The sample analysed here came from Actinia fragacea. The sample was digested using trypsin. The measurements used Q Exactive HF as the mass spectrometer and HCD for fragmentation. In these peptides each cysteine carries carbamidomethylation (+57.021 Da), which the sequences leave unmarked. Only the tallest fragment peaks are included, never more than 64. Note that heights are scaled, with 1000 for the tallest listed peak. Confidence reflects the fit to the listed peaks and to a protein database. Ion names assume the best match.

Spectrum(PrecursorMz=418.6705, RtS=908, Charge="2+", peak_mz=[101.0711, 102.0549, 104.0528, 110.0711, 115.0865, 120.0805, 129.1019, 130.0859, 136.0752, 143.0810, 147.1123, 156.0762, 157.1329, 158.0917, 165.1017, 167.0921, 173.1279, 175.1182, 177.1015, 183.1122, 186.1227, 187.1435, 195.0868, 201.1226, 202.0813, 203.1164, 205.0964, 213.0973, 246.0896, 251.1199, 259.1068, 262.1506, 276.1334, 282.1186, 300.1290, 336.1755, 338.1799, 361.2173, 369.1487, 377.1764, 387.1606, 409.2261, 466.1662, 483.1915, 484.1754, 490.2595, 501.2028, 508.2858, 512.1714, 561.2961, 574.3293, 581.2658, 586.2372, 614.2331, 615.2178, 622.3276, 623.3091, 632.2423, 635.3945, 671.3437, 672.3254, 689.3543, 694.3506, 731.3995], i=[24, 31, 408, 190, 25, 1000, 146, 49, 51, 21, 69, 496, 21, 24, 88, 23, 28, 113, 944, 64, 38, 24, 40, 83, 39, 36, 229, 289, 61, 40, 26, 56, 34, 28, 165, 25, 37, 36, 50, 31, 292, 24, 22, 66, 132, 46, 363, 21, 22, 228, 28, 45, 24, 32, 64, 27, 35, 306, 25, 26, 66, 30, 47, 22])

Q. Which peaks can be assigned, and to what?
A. {"156.0762": "y1 +H", "213.0973": "y2 +G", "300.1290": "y3 +S", "387.1606": "y4 +S", "501.2028": "y5 +N", "632.2423": "y6 +M", "205.0964": "b2 +GF", "195.0868": "y2-H2O", "282.1186": "y3-H2O", "369.1487": "y4-H2O", "483.1915": "y5-H2O", "484.1754": "y5-NH3", "614.2331": "y6-H2O", "615.2178": "y6-NH3", "177.1015": "a2", "202.0813": "internal-NS", "246.0896": "internal-MN", "104.0528": "immonium M", "110.0711": "immonium H", "120.0805": "immonium F"}

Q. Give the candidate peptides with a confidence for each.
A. GFMNSSGH [0.99]

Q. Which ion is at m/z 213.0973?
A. For m/z 213.0973, the assignment is y2: the last 2 residues (GH), charge 1+.

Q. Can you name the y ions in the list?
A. y1, y2, y3, y4, y5 and y6.